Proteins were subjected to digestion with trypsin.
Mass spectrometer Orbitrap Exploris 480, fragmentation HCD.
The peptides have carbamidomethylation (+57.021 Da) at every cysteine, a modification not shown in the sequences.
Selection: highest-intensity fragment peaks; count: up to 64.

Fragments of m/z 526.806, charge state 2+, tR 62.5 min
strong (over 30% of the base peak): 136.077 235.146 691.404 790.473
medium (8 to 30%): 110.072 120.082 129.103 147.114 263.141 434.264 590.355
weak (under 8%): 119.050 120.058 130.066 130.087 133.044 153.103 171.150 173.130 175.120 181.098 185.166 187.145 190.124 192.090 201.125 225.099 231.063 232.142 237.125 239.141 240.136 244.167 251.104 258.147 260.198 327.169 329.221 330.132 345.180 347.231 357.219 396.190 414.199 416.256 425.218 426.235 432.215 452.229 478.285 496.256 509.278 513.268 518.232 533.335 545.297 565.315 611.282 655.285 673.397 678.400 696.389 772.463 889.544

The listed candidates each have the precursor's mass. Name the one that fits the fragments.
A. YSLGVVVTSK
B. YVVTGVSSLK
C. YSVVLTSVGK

YVVTGVSSLK, option B. For the b and y ions, the match counts are 5 for A, 10 for B and 3 for C.

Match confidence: very high
Peak assignments: 129.103 is y1-H2O, 130.087 is y1-NH3, 136.077 is immonium Y, 147.114 is y1, 173.130 is int VT-CO, 201.125 is int VT, 235.146 is a2, 240.136 is int VTG-H2O, 258.147 is int VTG, 260.198 is y2, 263.141 is b2, 329.221 is y3-H2O, 345.180 is int TGVS, 347.231 is y3, 357.219 is int VVTG, 416.256 is y4-H2O, 434.264 is y4, 533.335 is y5, 590.355 is y6, 673.397 is y7-H2O, 691.404 is y7, 772.463 is y8-H2O, 790.473 is y8, 889.544 is y9
Probable co-eluting peptide: HSSLADCQIINYR/3 at m/z 526.26, with 175.120 is y1, 225.099 is b2, 425.218 is b4, 452.229 is y3, 496.256 is b5, 565.315 is y4, 611.282 is b6, 678.400 is y5